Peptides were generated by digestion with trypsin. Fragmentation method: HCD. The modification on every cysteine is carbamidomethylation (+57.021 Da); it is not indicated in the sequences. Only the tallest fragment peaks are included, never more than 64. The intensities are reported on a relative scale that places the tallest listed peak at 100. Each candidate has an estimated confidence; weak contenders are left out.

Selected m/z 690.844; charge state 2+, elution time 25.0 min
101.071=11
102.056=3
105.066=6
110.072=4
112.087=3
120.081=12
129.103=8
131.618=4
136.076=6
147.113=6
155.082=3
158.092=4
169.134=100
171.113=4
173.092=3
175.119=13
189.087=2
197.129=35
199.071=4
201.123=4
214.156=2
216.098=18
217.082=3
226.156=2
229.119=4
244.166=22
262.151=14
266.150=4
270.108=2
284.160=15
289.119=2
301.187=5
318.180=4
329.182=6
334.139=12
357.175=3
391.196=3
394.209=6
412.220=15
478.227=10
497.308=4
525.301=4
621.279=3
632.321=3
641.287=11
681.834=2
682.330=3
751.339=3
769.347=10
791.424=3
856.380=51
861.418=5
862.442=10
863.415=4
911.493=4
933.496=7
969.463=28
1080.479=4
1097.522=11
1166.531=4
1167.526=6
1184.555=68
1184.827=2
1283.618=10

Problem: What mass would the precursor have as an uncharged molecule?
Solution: Computed: 1379.673 Da. Method: (m/z − 1.00728) × 2.

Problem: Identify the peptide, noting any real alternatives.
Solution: PVSQLSQYSESR 99%

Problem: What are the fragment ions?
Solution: 101.071 = Q immonium | 102.056 = E immonium | 112.087 = R-NH3 immonium | 136.076 = Y immonium | 158.092 = y1-NH3 | 169.134 = a2 | 175.119 = y1 | 189.087 = internal-SE-CO | 197.129 = b2 | 199.071 = internal-SE-H2O | 201.123 = internal-LS | 216.098 = internal-SQ | 217.082 = internal-SE | 262.151 = y2 | 266.150 = b3-H2O | 284.160 = b3 | 329.182 = internal-SQL | 391.196 = y3 | 394.209 = b4-H2O | 412.220 = b4 | 478.227 = y4 | 497.308 = a5 | 525.301 = b5 | 641.287 = y5 | 681.834 = prec-H2O++ | 682.330 = prec-NH3++ | 751.339 = y6-H2O | 769.347 = y6 | 856.380 = y7 | 969.463 = y8 | 1097.522 = y9 | 1167.526 = y10-NH3 | 1184.555 = y10 | 1283.618 = y11

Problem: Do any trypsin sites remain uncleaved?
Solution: There are none.

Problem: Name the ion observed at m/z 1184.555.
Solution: What appears at m/z 1184.555 is y10, namely the last 10 residues (SQLSQYSESR), charge 1+.

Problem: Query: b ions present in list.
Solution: b2, b3, b4 and b5.

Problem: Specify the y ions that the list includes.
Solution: y1, y2, y3, y4, y5, y6, y7, y8, y9, y10 and y11.